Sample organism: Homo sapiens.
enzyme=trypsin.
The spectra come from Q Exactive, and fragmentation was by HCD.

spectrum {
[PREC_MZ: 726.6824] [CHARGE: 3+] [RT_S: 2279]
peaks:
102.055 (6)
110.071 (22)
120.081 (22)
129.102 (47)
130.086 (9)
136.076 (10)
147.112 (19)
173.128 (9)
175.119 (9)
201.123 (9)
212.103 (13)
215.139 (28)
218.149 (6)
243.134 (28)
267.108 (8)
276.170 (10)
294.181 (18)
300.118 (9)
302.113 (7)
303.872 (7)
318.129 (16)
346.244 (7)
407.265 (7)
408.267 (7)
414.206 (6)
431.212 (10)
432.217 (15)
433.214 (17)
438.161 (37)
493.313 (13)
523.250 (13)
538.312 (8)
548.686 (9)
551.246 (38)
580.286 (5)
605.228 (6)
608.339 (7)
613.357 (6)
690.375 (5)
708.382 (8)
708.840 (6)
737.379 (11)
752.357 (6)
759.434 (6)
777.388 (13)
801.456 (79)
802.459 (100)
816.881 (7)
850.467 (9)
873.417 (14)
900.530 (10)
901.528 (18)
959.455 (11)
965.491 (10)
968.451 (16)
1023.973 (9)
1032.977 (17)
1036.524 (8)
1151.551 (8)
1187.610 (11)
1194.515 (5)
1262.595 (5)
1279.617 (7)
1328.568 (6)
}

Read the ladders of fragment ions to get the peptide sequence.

The precursor has m/z 726.6824 and charge 3+, which gives a neutral mass of 2177.025 Da.

From the C-terminus, the y series, with water plus one proton (19.018) as its origin:
y1 147.112: +128.094 = K
y2 218.149: +71.037 = A
y3 346.244: +128.095 = K
y4 493.313: +147.069 = F
y5 608.339: +115.026 = D
y6 737.379: +129.040 = E
y7 850.467: +113.088 = L/I
y8 965.491: +115.024 = D
y9 1036.524: +71.033 = A
y10 1151.551: +115.027 = D
y11 1279.617: +128.066 = Q
Between the last y ion and the whole peptide (MH+): 898.42 = a stretch that the mass alone does not identify

b series | from N-terminus | start H+ (1.007):
b2 243.134: +242.127 = possibly E + L/I, or K + N (order not shown)
b3 433.214: +190.080 = W(+3.99)
b? 1328.568: +895.354 = a stretch that the mass alone does not identify

From b 433.214, y 1279.617 and the neutral mass: 466.21 = a stretch that the mass alone does not identify

What the steps support is (242.127 Da)W(+3.99)(466.21 Da)QDADLEDFKAK; they leave the rest open. L = Leu or Ile.

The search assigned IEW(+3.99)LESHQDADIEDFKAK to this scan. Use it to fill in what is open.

IE weighs 242.127, for the gap of 242.127.
LESH weighs 466.218, for the gap of 466.21.
Total: 2177.028 Da calculated, 2177.025 Da from the precursor.

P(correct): 90%
Annotation:
ion	m/z
imm E	102.06
imm H	110.07
imm F	120.08
y1-H2O	129.10
y1-NH3	130.09
y1	147.11
y2-NH3	201.12
a2	215.14
y2	218.15
b2	243.13
y3	346.24
b3	433.21
y4	493.31
y5	608.34
y12^2	708.84
y6	737.38
y13^2	752.36
y14^2	816.88
y7	850.47
y15^2	873.42
y16-H2O^2	959.46
y8	965.49
y16^2	968.45
y17-H2O^2	1023.97
y17^2	1032.98
y9	1036.52
y10	1151.55
y11-NH3	1262.60
y11	1279.62
b11	1328.57